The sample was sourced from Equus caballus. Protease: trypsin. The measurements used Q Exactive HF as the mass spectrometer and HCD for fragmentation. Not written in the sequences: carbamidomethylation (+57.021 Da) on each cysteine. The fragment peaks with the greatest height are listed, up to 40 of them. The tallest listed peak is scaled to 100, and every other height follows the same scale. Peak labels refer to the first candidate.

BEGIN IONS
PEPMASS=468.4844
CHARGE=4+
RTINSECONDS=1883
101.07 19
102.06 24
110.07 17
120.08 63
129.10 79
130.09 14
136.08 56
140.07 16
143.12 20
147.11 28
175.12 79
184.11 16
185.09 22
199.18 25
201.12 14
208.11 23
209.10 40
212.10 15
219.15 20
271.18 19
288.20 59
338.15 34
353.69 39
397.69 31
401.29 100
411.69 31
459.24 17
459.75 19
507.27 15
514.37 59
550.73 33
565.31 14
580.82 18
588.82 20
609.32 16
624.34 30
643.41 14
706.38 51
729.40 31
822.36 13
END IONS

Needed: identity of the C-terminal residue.
R, that is, arginine.

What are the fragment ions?
mz,ion
175.12,y1 +R
288.20,y2 +L
401.29,y3 +I
514.37,y4 +L
643.41,y5 +E
209.10,b2 +AH
338.15,b6^2
822.36,b7 +F
411.69,b7^2
550.73,b9^2 +YD
271.18,y2-NH3
101.07,imm. Q
102.06,imm. E
110.07,imm. H
120.08,imm. F
136.08,imm. Y

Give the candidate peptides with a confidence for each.
AHNTHNFYDQELILR
Confidence: 0.99